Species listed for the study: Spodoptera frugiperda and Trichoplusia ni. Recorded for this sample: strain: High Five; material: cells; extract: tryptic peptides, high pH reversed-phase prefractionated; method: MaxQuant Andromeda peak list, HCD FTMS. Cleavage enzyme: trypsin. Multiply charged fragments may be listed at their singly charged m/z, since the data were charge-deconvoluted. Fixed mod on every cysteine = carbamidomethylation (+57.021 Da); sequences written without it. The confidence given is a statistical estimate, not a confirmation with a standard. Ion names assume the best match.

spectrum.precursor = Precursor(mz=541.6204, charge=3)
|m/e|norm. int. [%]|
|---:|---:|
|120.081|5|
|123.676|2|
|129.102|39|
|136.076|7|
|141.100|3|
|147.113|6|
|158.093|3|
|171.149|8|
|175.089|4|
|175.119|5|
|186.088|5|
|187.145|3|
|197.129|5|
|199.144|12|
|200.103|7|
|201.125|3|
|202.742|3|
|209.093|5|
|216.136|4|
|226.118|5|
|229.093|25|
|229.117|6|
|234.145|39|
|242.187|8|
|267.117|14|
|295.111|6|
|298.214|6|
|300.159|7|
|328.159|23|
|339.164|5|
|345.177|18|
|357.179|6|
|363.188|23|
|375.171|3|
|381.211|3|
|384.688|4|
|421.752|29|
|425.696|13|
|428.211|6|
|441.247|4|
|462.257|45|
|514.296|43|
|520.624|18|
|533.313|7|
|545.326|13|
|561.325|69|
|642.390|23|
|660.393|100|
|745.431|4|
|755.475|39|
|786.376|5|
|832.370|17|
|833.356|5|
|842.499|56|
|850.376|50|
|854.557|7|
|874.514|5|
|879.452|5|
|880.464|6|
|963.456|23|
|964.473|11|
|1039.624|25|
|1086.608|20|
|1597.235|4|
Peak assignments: {"120.081": "imm F", "129.102": "y1-H2O", "147.113": "y1", "171.149": "internal-VV-CO", "199.144": "internal-VV", "201.125": "internal-VE-CO", "216.136": "y2-H2O", "229.117": "internal-VE", "234.145": "y2", "267.117": "a2", "295.111": "b2", "298.214": "internal-VVV", "345.177": "y3-H2O", "363.188": "y3", "375.171": "b6 2+", "425.696": "b7 2+", "462.257": "y4", "561.325": "y5", "642.390": "y6-H2O", "660.393": "y6", "755.475": "y7-H2O", "786.376": "b7-CH4SO", "832.370": "b7-H2O", "833.356": "b7-NH3", "850.376": "b7", "874.514": "y8", "963.456": "b8", "1086.608": "y10"}
Best hit: M[+15.9949]FNKPDTIVVVESK (prob. 0.99)
Modified residues: oxidation on M1; Monoisotopic mass: 1621.8385 Da; Precursor error: +0.5 ppm; Intensity explained: 62%; Bond coverage: 10 of 13; Protein: RING-type E3 ubiquitin transferase (LOC113504135, A0A7E5WMW4); Protein positions: 7-20; Taxon: Trichoplusia ni; Residues whose order the peaks leave open: M1-F2, N3-K4, P5-D6